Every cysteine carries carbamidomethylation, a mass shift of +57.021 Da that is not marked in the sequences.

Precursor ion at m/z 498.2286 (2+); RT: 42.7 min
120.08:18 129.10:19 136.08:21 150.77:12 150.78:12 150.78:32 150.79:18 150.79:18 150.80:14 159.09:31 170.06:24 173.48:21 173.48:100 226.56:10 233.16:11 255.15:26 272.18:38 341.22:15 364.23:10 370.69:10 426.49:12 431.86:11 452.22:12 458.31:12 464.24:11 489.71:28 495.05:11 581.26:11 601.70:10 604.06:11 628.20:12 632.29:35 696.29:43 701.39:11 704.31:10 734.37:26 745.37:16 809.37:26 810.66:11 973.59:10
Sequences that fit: {"WLDETGM(ox)K": "confident"}
PTMs: oxidation on M7; Formula: C43H66N10O15S; Theoretical neutral mass: 994.4430 Da; Bond coverage: 4 of 7; Protein: Protein MEMO1 (CHLRE_02g096200v5, A0A2K3E1W3); Position in protein: 211-218; Species: Chlamydomonas reinhardtii; Precursor neutral mass: 994.443 Da
Assigned peaks: 452.22 y4+; 581.26 y5+; 696.29 y6+; 809.37 y7+; 129.10 y1-H2O+; 632.29 y6-CH4SO+; 745.37 y7-CH4SO+; 272.18 a2+; 489.71 precursor-NH3++; 159.09 imm(W)

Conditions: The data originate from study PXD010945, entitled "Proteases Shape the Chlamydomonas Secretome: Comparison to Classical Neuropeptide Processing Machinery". The sample was obtained from Chlamydomonas reinhardtii. Sample conditions: material: soluble secretome of mating gametes; extract: SDS-PAGE gel slice, tryptic digest. The protease here was trypsin. The spectra come from Orbitrap Fusion, and fragmentation was by HCD.